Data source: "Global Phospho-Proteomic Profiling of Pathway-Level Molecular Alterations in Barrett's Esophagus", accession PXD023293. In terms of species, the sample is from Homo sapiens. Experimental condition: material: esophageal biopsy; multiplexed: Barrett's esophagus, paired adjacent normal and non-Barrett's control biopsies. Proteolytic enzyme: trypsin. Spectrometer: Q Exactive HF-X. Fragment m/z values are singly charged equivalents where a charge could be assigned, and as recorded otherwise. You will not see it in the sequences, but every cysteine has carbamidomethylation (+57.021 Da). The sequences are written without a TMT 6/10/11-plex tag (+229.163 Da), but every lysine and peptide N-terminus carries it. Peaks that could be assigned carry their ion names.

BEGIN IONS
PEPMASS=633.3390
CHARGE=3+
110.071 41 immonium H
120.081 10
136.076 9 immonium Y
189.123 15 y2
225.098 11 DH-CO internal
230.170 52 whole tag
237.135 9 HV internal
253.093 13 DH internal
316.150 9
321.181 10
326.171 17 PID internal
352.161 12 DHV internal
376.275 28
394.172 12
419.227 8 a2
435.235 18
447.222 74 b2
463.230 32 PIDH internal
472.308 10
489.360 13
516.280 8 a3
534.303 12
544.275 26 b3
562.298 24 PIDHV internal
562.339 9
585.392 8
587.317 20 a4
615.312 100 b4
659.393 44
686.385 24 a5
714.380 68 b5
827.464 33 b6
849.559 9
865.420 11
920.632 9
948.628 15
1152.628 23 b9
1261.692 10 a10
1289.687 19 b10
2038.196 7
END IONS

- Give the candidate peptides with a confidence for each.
  * GCPAVLPIDHVYGTLG [confident]

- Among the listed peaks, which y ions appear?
  y2.